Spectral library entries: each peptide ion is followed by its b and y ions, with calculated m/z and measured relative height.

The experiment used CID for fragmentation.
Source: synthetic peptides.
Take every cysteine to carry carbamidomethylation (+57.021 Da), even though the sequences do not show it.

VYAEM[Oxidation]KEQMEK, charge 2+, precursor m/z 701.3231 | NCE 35
263.139 18.0 [b2]
276.155 10.0 [y2]
334.176 7.0 [b3]
407.196 12.0 [y3]
463.219 9.0 [b4]
470.217 12.0 [y7++]
498.229 1.0 [b8++]
535.254 21.0 [y4]
563.749 1.0 [b9++]
570.257 100.0 [y9++]
610.254 12.0 [b5]
628.270 4.0 [b10++]
651.789 69.0 [y10++]
664.297 29.0 [y5]
738.349 7.0 [b6]
792.392 21.0 [y6]
867.392 13.0 [b7]
939.427 32.0 [y7]
995.450 14.0 [b8]
1068.470 18.0 [y8]
1126.491 13.0 [b9]
1139.507 36.0 [y9]
1255.533 20.0 [b10]
1302.570 1.0 [y10]

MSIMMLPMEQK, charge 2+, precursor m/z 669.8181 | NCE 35
219.080 1.0 [b2]
275.171 2.0 [y2]
332.164 10.0 [b3]
404.214 2.0 [y3]
463.204 9.0 [b4]
504.240 1.0 [y8++]
535.254 2.0 [y4]
560.782 13.0 [y9++]
594.245 11.0 [b5]
604.298 2.0 [y10++]
632.307 100.0 [y5]
707.329 22.0 [b6]
745.391 51.0 [y6]
804.382 1.0 [b7]
876.432 46.0 [y7]
935.422 3.0 [b8]
1007.472 33.0 [y8]
1064.465 4.0 [b9]
1120.556 7.0 [y9]
1192.523 5.0 [b10]
1207.588 3.0 [y10]

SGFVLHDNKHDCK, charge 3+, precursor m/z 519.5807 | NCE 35
280.118 8.0 [y4++]
292.129 17.0 [b3]
307.143 36.0 [y2]
391.198 9.0 [b4]
401.187 24.0 [y6++]
422.170 4.0 [y3]
435.709 3.0 [b8++]
458.701 8.0 [y7++]
499.756 4.0 [b9++]
504.282 3.0 [b5]
527.230 10.0 [y8++]
559.229 16.0 [y4]
568.286 2.0 [b10++]
583.772 57.0 [y9++]
625.799 100.0 [b11++]
633.306 72.0 [y10++]
641.341 4.0 [b6]
705.815 8.0 [b12++]
706.841 47.0 [y11++]
735.351 12.0 [y12++]
756.367 14.0 [b7]
801.367 2.0 [y6]
870.410 2.0 [b8]
916.394 1.0 [y7]
998.505 3.0 [b9]